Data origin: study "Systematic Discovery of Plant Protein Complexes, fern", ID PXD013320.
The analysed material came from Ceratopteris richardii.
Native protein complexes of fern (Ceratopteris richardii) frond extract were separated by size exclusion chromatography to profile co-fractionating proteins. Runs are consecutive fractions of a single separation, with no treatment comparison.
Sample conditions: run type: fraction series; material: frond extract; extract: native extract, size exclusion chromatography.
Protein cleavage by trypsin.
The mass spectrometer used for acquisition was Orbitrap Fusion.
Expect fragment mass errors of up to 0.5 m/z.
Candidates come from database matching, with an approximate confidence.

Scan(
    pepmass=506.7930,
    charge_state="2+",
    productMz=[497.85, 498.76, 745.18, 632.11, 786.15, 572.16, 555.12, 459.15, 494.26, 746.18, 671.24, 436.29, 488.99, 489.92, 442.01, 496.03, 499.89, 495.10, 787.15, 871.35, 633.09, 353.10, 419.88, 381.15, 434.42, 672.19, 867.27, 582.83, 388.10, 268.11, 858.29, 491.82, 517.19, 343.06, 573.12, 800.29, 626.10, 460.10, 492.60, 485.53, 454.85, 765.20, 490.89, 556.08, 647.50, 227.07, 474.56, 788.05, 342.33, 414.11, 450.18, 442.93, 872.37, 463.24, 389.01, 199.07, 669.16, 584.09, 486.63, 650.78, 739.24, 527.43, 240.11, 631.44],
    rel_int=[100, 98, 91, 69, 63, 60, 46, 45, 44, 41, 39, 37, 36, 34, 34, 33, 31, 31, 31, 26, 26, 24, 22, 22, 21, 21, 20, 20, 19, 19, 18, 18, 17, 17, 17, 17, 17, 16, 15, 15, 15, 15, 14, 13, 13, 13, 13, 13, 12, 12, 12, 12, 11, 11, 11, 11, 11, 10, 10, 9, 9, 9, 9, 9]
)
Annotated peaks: 517.19 -> y4+, 632.11 -> y5+ +D, 745.18 -> y6+ +I, 858.29 -> y7+ +I, 268.11 -> b3+ +GPI, 381.15 -> b4+ +I, 496.03 -> b5+ +D, 240.11 -> a3+, 497.85 -> prec-H2O++, 633.09 -> y5+ isotope, 746.18 -> y6+ isotope
Leading candidate: GPIIDQTIR 0.98
Explained intensity: 27%; Bond coverage: 4 of 8; Taxon: Ceratopteris richardii; Observed mass: 1011.571 Da; Stretches of unproven order: G1-P2, Q6-R9